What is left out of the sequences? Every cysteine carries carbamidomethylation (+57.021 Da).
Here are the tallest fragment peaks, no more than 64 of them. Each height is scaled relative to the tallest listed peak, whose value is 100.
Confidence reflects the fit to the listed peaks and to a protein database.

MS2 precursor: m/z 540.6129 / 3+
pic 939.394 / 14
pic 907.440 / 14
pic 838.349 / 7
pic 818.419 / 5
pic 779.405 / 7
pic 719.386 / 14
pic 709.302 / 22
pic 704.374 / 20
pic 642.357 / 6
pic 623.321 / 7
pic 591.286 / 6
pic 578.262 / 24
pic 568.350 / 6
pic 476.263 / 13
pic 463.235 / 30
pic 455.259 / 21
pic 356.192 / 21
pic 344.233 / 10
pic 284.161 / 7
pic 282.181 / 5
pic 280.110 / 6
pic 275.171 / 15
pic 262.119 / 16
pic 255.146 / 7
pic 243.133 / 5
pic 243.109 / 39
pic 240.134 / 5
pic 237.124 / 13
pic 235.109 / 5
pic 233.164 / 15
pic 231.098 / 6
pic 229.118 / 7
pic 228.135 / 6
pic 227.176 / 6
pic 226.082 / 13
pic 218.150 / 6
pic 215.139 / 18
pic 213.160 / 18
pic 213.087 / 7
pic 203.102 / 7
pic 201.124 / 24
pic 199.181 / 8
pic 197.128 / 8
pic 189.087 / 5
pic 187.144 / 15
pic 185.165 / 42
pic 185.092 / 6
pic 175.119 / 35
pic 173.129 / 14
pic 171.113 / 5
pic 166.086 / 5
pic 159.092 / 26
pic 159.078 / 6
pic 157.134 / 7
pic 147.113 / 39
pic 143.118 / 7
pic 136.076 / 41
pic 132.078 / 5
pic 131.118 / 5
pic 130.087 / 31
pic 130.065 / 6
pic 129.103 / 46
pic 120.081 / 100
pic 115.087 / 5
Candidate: VINQILTEMDGMGAK, 99%
Modifications: none
Calculated mass: 1618.8059 Da
Intensity explained: 38%
Backbone bonds with an ion: 11 of 14
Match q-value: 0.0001
Order taken from the database: V1-I2, N3-Q4, G11-M12
Fragment matches: 129.103: y1-H2O | 130.087: y1-NH3 | 147.113: y1 | 185.165: a2 | 201.124: y2-NH3 | 213.160: b2 | 218.150: y2 | 275.171: y3 | 356.192: int. INQ | 455.259: b4 | 463.235: y5 | 568.350: b5 | 578.262: y6 | 709.302: y7 | 838.349: y8 | 939.394: y9

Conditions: Sample from Phaeocystis antarctica. Proteins were digested with trypsin. Analysis was carried out on Q Exactive.